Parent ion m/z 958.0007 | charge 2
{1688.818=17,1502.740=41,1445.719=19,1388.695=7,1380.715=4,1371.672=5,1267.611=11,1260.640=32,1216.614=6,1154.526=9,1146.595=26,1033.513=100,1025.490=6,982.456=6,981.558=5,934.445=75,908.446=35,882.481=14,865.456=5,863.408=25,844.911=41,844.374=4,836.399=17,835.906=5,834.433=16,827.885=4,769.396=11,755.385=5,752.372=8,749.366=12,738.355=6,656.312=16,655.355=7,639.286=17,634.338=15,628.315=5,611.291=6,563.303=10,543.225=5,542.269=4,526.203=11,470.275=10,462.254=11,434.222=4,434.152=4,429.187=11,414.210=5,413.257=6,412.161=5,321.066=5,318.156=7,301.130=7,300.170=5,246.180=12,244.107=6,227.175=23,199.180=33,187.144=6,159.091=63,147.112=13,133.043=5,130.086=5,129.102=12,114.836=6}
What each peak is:
147.11  y1
246.18  y2
462.25  y4
563.30  y5
634.34  y6
749.37  y7
863.41  y8
934.45  y9
1033.51  y10
1146.60  y11
1260.64  y12
1388.70  y13
1445.72  y14
1502.74  y15
1688.82  y16
844.91  y16++
227.18  b2
413.26  b3
470.28  b4
655.36  b6
769.40  b7
882.48  b8
129.10  y1-H2O
130.09  y1-NH3
1371.67  y13-NH3
835.91  y16-H2O++
836.40  y16-NH3++
752.37  b7-NH3
865.46  b8-NH3
199.18  a2
244.11  WG internal
300.17  IW internal
301.13  WGG internal
414.21  IWGG internal
429.19  WGGQ internal
159.09  W immonium
Top candidate: IIWGGQNIVANDATSEVK
Probability: 99%
Modified residues: none | Formula: C84H135N23O28 | Calculated monoisotopic mass: 1913.9847 Da | Precursor mass error: +1.1 ppm | Explained intensity: 76% | Source protein: Xyloglucan endotransglucosylase/hydrolase (AXG93_700s1030, A0A176WQ26) | Protein positions: 29-46 | Neutral mass: 1913.987 Da

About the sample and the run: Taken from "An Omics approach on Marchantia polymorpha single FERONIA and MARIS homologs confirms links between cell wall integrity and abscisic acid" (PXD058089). The material is from Marchantia polymorpha. Conditions of this sample: run type: fraction series; material: thallus with rhizoids; pooled conditions: Tak-1, Tak-2, Mpfer-1, Mpmri-1; extract: strong cation exchange fractionation; fraction: SCX fraction 6. The enzyme used for digestion was trypsin. Data were collected with HCD fragmentation on Q Exactive Plus.